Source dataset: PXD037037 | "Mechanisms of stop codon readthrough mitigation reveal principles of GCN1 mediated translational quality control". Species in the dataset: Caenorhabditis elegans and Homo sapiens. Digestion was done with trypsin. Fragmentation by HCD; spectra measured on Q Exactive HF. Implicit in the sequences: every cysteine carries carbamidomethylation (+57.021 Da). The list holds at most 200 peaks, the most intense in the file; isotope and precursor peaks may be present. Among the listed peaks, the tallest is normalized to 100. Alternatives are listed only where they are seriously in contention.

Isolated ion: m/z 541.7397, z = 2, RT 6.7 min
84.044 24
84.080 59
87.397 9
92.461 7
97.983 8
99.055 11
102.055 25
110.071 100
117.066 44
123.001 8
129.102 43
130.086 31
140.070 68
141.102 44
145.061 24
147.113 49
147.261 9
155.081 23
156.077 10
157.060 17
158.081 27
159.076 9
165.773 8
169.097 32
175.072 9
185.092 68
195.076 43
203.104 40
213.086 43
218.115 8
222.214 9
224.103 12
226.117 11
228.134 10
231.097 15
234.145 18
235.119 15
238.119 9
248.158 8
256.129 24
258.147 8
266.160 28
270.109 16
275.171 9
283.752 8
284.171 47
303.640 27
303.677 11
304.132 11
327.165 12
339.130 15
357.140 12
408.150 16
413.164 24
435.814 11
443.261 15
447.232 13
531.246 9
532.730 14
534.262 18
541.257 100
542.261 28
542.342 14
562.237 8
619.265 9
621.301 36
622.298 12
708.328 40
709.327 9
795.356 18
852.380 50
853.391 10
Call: ETGSSSSYHK
Confidence: 0.99
PTMs: none; Monoisotopic mass: 1081.4676 Da; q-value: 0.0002; Source protein: NK-tumor recognition protein (NKTR, P30414); Protein positions: 657-666; Organism: Homo sapiens; Neutral mass: 1081.465 Da; Stretches of unproven order: E1-T2
Fragment matches:
H immonium	110.071
K-NH3 immonium	84.080
y8	852.380
y1	147.113
y2	284.171
y1-H2O	129.102
b2-H2O	213.086
a2	203.104
y6	708.328
y5	621.301
y1-NH3	130.086
y2-H2O	266.160
a1	102.055
E-H2O immonium	84.044
y4	534.262
y7	795.356
b3-H2O	270.109
b2	231.097
p-H2O^2	532.730
y3	447.232
b4-H2O	357.140
y8 iso1	853.391
y6 iso1	709.327